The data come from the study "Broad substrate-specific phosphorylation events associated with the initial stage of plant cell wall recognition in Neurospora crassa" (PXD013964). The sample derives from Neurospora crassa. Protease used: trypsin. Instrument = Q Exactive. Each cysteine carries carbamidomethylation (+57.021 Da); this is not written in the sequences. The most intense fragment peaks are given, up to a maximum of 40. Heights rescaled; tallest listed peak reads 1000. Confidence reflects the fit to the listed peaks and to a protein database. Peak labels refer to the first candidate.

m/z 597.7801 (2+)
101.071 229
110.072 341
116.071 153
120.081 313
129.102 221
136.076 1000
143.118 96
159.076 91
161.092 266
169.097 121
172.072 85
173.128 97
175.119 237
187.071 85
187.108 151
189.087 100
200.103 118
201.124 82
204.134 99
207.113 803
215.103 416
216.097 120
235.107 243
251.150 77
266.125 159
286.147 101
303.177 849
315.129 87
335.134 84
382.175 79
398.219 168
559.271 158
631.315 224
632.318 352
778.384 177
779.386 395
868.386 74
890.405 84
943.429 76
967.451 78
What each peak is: 136.076 imm. Y, 207.113 a2, 632.318 b5, 110.072 imm. H, 120.081 imm. F, 235.107 b2, 101.071 imm. Q, 398.219 int FIH, 216.097 y2-H2O, 382.175 b3, 943.429 b8-H2O
Plausible peptides: {"AYFIHQNSQS": "high"}
Calculated mass: 1193.5465 Da; Precursor mass error: -0.7 ppm; Matched intensity: 43%; Backbone bonds with an ion: 3 of 9; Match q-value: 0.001; From protein: Mitoferrin-1 (NCU02423, Q7S4D6); Position in protein: 301-310; Taxon: Neurospora crassa; Observed mass: 1193.546 Da; Order not shown by the fragments: A1-Y2, I4-H5, Q6-S10